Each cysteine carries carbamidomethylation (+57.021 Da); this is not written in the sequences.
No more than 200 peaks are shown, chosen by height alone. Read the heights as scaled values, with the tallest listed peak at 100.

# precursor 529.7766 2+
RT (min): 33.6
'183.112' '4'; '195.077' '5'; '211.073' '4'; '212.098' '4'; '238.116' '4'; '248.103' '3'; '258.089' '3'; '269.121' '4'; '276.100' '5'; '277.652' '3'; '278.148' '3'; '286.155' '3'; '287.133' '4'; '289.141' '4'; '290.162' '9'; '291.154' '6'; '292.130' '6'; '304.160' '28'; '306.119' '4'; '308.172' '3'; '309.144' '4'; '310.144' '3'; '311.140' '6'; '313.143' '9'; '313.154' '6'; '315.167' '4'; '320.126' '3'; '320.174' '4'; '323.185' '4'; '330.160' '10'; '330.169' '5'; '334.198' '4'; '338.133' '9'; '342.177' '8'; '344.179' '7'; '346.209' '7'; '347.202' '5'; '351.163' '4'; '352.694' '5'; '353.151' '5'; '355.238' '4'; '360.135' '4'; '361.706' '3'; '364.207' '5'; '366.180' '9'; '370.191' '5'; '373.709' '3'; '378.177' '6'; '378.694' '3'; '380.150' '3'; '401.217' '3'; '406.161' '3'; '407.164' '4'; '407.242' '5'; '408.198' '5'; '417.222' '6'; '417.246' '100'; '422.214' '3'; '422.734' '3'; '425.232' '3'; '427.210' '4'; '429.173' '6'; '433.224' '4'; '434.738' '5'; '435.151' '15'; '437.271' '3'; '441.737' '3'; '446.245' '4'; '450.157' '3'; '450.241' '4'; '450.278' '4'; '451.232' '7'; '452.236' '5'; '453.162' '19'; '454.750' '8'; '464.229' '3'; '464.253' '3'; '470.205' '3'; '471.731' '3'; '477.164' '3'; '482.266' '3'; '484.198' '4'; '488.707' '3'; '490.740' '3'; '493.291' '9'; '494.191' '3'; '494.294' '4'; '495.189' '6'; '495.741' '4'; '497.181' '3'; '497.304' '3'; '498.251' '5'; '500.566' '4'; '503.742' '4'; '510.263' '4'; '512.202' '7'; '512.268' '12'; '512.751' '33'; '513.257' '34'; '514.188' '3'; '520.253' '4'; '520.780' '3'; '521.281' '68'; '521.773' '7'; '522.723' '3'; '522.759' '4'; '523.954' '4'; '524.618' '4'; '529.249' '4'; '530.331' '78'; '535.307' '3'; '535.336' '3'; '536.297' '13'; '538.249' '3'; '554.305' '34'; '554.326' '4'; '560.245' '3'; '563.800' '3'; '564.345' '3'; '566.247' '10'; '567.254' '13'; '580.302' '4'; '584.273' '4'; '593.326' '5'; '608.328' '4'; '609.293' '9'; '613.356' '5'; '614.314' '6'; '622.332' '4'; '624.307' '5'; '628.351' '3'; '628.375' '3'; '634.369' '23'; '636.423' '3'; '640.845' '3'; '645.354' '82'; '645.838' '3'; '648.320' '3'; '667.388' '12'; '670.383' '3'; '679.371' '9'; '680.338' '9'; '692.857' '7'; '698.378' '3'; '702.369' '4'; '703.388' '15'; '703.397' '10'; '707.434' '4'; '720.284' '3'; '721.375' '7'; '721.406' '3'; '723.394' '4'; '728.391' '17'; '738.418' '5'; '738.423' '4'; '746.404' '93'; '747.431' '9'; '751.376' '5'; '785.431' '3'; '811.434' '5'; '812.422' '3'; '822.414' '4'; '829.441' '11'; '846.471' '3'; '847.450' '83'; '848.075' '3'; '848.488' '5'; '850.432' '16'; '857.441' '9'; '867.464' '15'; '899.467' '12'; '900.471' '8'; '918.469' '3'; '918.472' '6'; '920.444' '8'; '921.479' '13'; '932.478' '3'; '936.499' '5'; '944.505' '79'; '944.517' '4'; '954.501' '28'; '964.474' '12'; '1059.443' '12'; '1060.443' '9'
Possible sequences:
* NPTTDLLER | 99%
Elemental formula: C44H75N13O17; Calculated mass: 1057.5404 Da; Mass error: -1.6 ppm; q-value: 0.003; Termini: one end was not made by the enzyme
What each peak is: 304.160 y2, 417.246 y3, 645.354 y5, 323.185 y5²⁺, 746.404 y6, 373.709 y6²⁺, 847.450 y7, 944.505 y8, 313.154 b3, 286.155 y2-H2O, 287.133 y2-NH3, 728.391 y6-H2O, 829.441 y7-H2O, 195.077 b2-NH3, 512.202 b5-NH3, 624.307 b6-H2O, 520.780 precursor-H2O²⁺

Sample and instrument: The sample analysed here came from Caulobacter vibrioides NA1000. Experimental condition: strain: NA1000; material: whole cells. Digested with trypsin. The experiment used timsTOF Pro as its mass spectrometer.